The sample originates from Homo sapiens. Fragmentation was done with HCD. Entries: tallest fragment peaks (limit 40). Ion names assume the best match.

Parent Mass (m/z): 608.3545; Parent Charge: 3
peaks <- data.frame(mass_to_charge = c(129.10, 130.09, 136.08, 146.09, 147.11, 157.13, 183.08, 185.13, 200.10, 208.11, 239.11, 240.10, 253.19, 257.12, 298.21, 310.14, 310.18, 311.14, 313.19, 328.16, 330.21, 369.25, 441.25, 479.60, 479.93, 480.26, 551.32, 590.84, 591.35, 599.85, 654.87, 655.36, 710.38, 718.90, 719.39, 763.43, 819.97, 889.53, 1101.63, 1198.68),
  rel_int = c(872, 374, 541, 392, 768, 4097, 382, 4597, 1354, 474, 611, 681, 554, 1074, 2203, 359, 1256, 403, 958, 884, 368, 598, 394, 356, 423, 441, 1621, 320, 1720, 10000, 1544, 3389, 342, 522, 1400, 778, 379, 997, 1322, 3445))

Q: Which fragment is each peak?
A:
147.11  y1
310.18  y2
591.35  y5
1101.63  y10
551.32  y10++
1198.68  y11
599.85  y11++
763.43  y14++
819.97  y15++
185.13  b2
298.21  b3
369.25  b4
129.10  y1-H2O
130.09  y1-NH3
590.84  y11-H2O++
654.87  y12-H2O++
655.36  y12-NH3++
718.90  y13-H2O++
719.39  y13-NH3++
157.13  a2
200.10  int AQ
257.12  int QQ
310.14  int PPD
313.19  int LAQ
328.16  int AQQ
441.25  int LAQQ
136.08  immonium Y

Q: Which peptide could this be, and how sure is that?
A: ALLAQQPPDAVKPAIYK, probability 99%

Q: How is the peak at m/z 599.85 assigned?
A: The peak at m/z 599.85 is the ion y11++, which here means the last 11 residues (PPDAVKPAIYK), charge 2+.

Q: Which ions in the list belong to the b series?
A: b2, b3 and b4.

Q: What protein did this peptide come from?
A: General transcription factor 3C polypeptide 2 (GTF3C2, Q8WUA4), residues 518 to 534.